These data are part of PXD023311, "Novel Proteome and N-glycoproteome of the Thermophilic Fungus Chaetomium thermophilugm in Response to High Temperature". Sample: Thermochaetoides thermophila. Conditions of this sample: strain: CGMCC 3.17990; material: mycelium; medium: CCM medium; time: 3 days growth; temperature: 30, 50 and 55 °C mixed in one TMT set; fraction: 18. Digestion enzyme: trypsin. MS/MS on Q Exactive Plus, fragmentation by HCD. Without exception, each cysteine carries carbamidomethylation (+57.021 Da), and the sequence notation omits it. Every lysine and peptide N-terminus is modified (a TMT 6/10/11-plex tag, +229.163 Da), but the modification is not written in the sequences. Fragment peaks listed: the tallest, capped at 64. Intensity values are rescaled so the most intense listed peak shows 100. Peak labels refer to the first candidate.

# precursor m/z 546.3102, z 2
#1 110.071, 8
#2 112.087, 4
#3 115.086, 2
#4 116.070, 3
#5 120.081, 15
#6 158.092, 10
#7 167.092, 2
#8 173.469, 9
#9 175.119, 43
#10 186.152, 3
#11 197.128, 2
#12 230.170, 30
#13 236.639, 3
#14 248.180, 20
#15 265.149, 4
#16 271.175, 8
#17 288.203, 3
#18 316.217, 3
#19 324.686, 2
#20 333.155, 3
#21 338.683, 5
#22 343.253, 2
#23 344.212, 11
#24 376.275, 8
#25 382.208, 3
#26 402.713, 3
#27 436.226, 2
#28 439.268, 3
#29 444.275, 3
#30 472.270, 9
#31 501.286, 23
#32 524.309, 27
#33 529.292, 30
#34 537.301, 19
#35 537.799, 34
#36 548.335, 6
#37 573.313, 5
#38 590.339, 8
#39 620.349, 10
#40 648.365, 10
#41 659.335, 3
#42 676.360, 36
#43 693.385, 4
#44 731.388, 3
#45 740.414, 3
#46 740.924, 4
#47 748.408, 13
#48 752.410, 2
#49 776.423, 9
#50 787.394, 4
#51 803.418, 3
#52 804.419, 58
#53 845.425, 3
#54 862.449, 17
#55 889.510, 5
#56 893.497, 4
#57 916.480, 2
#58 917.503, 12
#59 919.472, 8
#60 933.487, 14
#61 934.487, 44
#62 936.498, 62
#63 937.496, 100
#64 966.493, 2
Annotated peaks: 112.087 is imm(R-NH3) | 120.081 is imm(F) | 158.092 is y1-NH3 | 175.119 is y1 | 230.170 is cleaved tag | 271.175 is y2-NH3 | 288.203 is y2 | 316.217 is a1 | 333.155 is internal QGF | 344.212 is b1 | 444.275 is a2 | 472.270 is b2 | 529.292 is b3 | 537.301 is p-H2O²⁺ | 537.799 is p-NH3²⁺ | 620.349 is y5 | 648.365 is a4 | 659.335 is b4-NH3 | 676.360 is b4 | 731.388 is y6-NH3 | 748.408 is y6 | 776.423 is a5 | 787.394 is b5-NH3 | 804.419 is b5 | 889.510 is a6 | 917.503 is b6
Assignment: NQGFQIR
Reliability: 0.99
Monoisotopic mass: 1090.6086 Da
Cleavages seen: 6 of 6
Species: Chaetomium thermophilum